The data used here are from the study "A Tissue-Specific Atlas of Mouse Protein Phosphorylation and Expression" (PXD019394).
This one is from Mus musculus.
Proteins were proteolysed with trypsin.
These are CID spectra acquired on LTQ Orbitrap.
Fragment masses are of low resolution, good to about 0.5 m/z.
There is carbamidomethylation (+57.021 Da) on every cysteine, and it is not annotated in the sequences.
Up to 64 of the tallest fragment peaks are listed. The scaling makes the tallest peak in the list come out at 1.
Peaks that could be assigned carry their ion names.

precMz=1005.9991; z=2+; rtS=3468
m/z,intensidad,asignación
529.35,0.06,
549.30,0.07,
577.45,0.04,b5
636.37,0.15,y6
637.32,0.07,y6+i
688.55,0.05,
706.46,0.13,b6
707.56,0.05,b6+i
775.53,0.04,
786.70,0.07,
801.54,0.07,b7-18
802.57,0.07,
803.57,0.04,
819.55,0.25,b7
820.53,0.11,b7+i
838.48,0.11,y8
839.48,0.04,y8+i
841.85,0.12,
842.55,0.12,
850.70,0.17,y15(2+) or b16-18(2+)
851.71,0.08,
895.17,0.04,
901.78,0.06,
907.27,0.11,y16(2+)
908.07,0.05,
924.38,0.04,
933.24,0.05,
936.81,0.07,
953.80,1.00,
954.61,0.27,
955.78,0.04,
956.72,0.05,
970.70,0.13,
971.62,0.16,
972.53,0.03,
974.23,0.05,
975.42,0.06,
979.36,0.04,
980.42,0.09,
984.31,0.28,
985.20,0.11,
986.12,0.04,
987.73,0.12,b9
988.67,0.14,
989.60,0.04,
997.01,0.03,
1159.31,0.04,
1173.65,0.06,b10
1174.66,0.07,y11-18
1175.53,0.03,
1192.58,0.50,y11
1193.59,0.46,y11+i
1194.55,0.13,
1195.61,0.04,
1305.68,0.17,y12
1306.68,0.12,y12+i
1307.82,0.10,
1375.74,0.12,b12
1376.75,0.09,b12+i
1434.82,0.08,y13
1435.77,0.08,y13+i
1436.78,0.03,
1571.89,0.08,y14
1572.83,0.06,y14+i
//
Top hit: TPLQHELPAWSDSPSAFK (0.99)
Calculated monoisotopic mass: 2009.9847 Da; Error: -0.5 ppm; Share of listed intensity explained: 46%; Cleavages seen: 8 of 17; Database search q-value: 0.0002; Protein: 5'-nucleotidase domain-containing protein 3 (Nt5dc3, Q3UHB1); Order taken from the database: T1-P2, L3-Q4, P8-A9, S11-D12, S13-K18